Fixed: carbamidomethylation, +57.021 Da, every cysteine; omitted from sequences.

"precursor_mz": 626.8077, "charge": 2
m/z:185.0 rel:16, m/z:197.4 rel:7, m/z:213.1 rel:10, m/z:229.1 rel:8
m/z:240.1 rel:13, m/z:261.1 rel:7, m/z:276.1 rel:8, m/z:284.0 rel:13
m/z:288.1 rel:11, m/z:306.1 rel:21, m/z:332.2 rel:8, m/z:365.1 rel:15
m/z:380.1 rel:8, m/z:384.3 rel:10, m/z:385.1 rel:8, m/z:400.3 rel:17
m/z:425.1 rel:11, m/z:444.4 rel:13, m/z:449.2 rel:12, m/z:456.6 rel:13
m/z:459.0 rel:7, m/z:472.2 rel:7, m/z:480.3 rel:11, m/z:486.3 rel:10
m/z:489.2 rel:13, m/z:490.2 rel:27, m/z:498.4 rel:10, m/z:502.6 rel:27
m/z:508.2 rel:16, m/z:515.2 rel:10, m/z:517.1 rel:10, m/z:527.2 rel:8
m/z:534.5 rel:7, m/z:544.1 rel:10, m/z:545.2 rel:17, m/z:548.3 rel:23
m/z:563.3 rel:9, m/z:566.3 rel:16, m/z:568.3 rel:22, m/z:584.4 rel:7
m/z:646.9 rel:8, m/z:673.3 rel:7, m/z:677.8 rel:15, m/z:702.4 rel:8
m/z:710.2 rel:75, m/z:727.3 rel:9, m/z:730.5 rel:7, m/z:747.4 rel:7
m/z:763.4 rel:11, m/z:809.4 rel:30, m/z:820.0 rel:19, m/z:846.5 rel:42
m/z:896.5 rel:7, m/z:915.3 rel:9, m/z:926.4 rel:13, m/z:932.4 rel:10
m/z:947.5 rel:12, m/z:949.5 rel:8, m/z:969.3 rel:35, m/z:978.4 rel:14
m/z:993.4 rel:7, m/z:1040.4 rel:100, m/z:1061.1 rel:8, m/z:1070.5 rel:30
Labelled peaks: 213.1 is b2 | 284.0 is b3 | 288.1 is y2-H2O | 306.1 is y2 | 490.2 is y4-H2O | 508.2 is y4 | 710.2 is y6 | 727.3 is b7-H2O | 809.4 is y7 | 947.5 is b9 | 969.3 is y8 | 1040.4 is y9
Top hit: IVACVTTSDMR (very strong, 99%)
Monoisotopic mass: 1251.5951 Da | Precursor mass error: +4.5 ppm | Matched intensity: 37% | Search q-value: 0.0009 | From protein: Qc-SNARE protein, putative (CGC20_23415, A0A3S7WQ28) | Residues: 66-76 | Precursor neutral mass: 1251.601 Da | Order not fixed by the main ion series: I1-V2, S8-D9, M10-R11

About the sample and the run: Biological source: Leishmania donovani. The sample: strain: HU3; material: promastigote cells; time: mid-logarithmic growth phase; medium: RPMI with 10% fetal bovine serum and hemin. Cleaved with trypsin. Spectra from LTQ Orbitrap Velos. Low-resolution MS/MS; allow 0.5 m/z on fragment masses.